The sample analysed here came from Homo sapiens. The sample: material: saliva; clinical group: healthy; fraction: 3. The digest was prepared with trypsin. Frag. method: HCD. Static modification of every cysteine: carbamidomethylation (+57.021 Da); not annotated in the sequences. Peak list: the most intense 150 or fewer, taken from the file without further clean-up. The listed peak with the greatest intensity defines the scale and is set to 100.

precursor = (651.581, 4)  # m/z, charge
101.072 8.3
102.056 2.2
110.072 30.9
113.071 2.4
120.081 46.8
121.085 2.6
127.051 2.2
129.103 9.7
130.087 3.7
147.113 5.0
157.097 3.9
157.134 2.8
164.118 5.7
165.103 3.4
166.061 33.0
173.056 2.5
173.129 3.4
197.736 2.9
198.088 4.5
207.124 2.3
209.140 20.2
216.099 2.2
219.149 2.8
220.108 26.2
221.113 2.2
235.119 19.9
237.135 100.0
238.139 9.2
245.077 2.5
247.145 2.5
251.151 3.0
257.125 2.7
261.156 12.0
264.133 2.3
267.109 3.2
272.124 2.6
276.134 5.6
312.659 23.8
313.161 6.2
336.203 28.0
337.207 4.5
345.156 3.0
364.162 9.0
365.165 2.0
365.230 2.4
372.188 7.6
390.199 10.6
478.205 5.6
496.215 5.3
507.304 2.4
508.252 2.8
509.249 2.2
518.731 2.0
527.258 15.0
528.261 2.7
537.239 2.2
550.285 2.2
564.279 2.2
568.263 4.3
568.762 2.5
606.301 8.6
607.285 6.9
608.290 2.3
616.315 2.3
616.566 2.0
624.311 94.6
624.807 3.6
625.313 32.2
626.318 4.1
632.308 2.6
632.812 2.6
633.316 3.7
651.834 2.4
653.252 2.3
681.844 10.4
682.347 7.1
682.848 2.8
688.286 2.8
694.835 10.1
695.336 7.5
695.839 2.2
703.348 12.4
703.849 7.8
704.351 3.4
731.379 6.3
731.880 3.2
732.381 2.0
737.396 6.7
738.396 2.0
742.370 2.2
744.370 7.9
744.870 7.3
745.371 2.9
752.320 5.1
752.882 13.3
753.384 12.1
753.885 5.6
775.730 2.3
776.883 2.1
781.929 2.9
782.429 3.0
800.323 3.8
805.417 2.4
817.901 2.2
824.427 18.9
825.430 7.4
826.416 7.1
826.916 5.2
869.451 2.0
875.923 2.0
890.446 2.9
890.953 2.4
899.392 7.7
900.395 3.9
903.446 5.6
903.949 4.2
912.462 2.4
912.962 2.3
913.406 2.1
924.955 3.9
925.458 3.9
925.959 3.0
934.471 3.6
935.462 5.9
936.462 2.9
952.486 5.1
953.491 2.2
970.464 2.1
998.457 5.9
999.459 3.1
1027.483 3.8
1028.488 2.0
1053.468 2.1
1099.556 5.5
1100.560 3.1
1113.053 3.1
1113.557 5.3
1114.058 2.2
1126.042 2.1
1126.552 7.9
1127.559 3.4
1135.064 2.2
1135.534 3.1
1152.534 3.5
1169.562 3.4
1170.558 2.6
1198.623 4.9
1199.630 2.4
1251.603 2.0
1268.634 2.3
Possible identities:
1) VHVGDEDFVHLR(cit)VFQSLPHENK | secure
Chemical formula: C117H175N33O35 | Matched intensity: 77% | Bond coverage: 17 of 21 | Protein: Cystatin-B (CSTB, P04080) | Residues: 57-78 | Measured neutral mass: 2602.295 Da | Order not shown by the fragments: V1-H2, G4-D5, E6-D7, L11-R12
Explained peaks: immonium Q = 101.072, immonium E = 102.056, immonium H = 110.072, immonium F = 120.081, immonium F iso1 = 121.085, y1-H2O = 129.103, y1-NH3 = 130.087, y1 = 147.113, int. VG = 157.097, int. GD = 173.056, int. QS-H2O = 198.088, int. PH-CO = 207.124, a2 = 209.140, int. QS = 216.099, int. FV-CO = 219.149, int. PH = 235.119, b2 = 237.135, b2 iso1 = 238.139, int. DE = 245.077, int. FV = 247.145, int. HL = 251.151, y2 = 261.156, y4++ = 264.133, int. HE = 267.109, int. VGD = 272.124, int. FQ = 276.134, y5++ = 312.659, y5++ iso1 = 313.161, b3 = 336.203, b3 iso1 = 337.207, int. PHE = 364.162, int. PHE iso1 = 365.165, y3-H2O = 372.188, y3 = 390.199, int. PHEN = 478.205, int. VHLR(cit) = 507.304, b5 = 508.252, y4-H2O = 509.249, y4 = 527.258, y4 iso1 = 528.261, y9++ = 550.285, b10++ = 568.263, b10++ iso1 = 568.762, y5-H2O = 606.301, y5-NH3 = 607.285, y5-NH3 iso1 = 608.290, y5 = 624.311, y5 iso1 = 625.313, y5 iso2 = 626.318, b12-NH3++ = 694.835, b12-NH3++ iso1 = 695.336, b12-NH3++ iso2 = 695.839, b12++ = 703.348, b12++ iso1 = 703.849, b12++ iso2 = 704.351, y6 = 737.396, y6 iso1 = 738.396, b13-NH3++ = 744.370, b13-NH3++ iso1 = 744.870, b13-NH3++ iso2 = 745.371, b7 = 752.320, b13++ = 752.882, b13++ iso1 = 753.384, b13++ iso2 = 753.885, b14-NH3++ = 817.901, y7 = 824.427, y7 iso1 = 825.430, b14++ = 826.416, b14++ iso1 = 826.916, b15++ = 890.446, b15++ iso1 = 890.953, b8 = 899.392, b8 iso1 = 900.395, b16-H2O++ = 924.955, b16-H2O++ iso1 = 925.458, b16-H2O++ iso2 = 925.959, y8-H2O = 934.471, y8-NH3 = 935.462, y8-NH3 iso1 = 936.462, y8 = 952.486, y8 iso1 = 953.491, a9 = 970.464, b9 = 998.457, b9 iso1 = 999.459, y9 = 1099.556, y9 iso1 = 1100.560, y19-NH3++ = 1126.042, y10 = 1198.623, y10 iso1 = 1199.630